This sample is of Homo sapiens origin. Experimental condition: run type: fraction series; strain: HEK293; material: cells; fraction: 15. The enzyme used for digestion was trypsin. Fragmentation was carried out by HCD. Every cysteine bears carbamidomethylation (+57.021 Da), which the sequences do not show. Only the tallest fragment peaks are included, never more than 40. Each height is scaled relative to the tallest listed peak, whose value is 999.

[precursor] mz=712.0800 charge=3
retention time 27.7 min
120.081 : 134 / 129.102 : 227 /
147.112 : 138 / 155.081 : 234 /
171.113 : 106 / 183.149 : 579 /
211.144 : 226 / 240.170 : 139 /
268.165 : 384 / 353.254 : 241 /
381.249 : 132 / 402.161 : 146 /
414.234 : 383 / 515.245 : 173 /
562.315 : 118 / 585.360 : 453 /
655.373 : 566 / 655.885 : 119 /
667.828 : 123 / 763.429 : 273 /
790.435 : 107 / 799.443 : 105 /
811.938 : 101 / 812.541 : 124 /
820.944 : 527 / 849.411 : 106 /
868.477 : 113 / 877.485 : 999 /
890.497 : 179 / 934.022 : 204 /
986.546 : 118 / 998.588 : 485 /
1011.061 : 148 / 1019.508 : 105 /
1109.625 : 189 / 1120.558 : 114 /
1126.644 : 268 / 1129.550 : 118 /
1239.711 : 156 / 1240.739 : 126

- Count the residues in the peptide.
  Peptide length = 20 residues.

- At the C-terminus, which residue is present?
  K = lysine.

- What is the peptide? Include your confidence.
  IGPILDTNALQGEVKPVLQ(+0.98)K
P(correct): 99%

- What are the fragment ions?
  y1-H2O 129.10, y1 147.11, internal GP 155.08, b2 171.11, internal PI-CO 183.15, internal PI 211.14, a3 240.17, b3 268.17, a4 353.25, b4 381.25, internal DTNA 402.16, internal GEVK 414.23, y5 585.36, y18^3+ 655.37, y12^2+ 655.89, y14^2+ 763.43, y15-H2O^2+ 811.94, y15^2+ 820.94, y16-H2O^2+ 868.48, y16^2+ 877.49, y17^2+ 934.02, y9 998.59, y19^2+ 1011.06, y10-NH3 1109.63, y10 1126.64